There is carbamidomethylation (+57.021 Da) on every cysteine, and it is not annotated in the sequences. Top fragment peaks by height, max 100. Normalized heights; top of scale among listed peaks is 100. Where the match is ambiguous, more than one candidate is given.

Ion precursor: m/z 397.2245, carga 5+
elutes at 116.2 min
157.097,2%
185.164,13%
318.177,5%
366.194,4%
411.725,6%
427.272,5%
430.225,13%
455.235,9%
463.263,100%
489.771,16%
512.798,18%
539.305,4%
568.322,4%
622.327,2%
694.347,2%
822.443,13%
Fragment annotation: 463.263 -> b8++, 512.798 -> b9++, 430.225 -> y8++, 455.235 -> y4, 318.177 -> y3, 568.322 -> y5, 366.194 -> y6++, 157.097 -> internal VG
Suggested sequence: RLVRVEGDVVGAYLHGNK
P(correct): 0.90
Runners-up: none
Calculated mass: 1981.0857 Da
Mass error: +0.2 ppm
Bond coverage: 7 of 17
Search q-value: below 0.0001
Protein: Elongation factor Ts (tsf, Q88MH9)
Position in protein: 134-151
Order not shown by the fragments: R1-D8, G11-A12, G16-K18

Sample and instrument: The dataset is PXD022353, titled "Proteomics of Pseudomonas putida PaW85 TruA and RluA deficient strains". Source species: Pseudomonas putida KT2440. Recorded for this sample: strain: PaW85 (KT2440 isogenic); material: whole cells; genotype: wild type; medium: M9 glucose + casamino acids; time: mid-log phase. Enzymatic digestion was performed using trypsin. Instrument = LTQ Orbitrap XL.